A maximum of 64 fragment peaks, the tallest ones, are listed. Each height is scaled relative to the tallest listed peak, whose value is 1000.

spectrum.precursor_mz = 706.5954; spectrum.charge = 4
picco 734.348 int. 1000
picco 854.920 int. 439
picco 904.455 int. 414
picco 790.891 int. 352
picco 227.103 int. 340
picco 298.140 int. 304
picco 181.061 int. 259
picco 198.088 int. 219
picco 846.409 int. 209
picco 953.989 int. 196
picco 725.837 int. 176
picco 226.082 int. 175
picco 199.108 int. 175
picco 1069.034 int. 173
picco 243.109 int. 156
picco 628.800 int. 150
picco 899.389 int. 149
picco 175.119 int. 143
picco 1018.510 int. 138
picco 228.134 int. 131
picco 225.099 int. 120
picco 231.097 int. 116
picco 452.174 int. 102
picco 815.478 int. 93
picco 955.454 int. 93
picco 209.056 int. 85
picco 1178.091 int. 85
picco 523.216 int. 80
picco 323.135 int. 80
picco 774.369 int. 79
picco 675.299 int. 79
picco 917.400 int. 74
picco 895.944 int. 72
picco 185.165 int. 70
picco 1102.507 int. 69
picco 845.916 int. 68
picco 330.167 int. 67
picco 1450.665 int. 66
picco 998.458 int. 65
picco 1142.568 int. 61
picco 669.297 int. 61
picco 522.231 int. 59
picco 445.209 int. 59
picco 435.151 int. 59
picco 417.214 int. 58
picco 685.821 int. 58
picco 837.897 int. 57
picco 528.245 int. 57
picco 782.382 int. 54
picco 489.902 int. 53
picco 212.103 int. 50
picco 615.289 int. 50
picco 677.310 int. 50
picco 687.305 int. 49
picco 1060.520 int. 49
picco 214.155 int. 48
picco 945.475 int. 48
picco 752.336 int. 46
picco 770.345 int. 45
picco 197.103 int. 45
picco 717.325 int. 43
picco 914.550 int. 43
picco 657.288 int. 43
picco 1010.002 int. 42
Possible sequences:
1. QNPEAFTEVVQLPNHFSNRYYNR (0.99)
PTMs: none
Elemental formula: C126H183N37O38
Monoisotopic mass: 2822.3525 Da
Precursor mass error: +0.0 ppm
Bond coverage: 14 of 22
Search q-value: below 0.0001
Species: Equus caballus
Precursor neutral mass: 2822.352 Da
Peaks accounted for: 175.119 is y1 | 199.108 is int PE-CO | 212.103 is int NP | 225.099 is b2-H2O | 226.082 is b2-NH3 | 227.103 is int PE | 228.134 is int VQ | 231.097 is int TE | 243.109 is b2 | 298.140 is int PEA | 323.135 is b3-NH3 | 330.167 is int TEV | 445.209 is int PEAF | 452.174 is b4-NH3 | 489.902 is y11+++ | 522.231 is b5-H2O | 523.216 is b5-NH3 | 615.289 is y4 | 628.800 is y9++ | 669.297 is b6-H2O | 675.299 is int PEAFTE | 677.310 is y10-NH3++ | 685.821 is y10++ | 687.305 is b6 | 725.837 is y11-NH3++ | 734.348 is y11++ | 770.345 is b7-H2O | 782.382 is y12-NH3++ | 790.891 is y12++ | 845.916 is y13-H2O++ | 846.409 is y13-NH3++ | 854.920 is y13++ | 895.944 is y14-NH3++ | 899.389 is b8-H2O | 904.455 is y14++ | 917.400 is b8 | 945.475 is y15-NH3++ | 953.989 is y15++ | 998.458 is b9-H2O | 1010.002 is y16-NH3++ | 1018.510 is y16++ | 1060.520 is y17-NH3++ | 1069.034 is y17++ | 1102.507 is y8-NH3 | 1142.568 is y18++ | 1178.091 is y19++ | 1450.665 is y11-NH3

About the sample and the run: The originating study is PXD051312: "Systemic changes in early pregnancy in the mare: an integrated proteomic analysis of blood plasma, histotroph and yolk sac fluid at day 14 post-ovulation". The sample originates from Equus caballus. The peptides come from proteins digested with trypsin. Frag. method: HCD.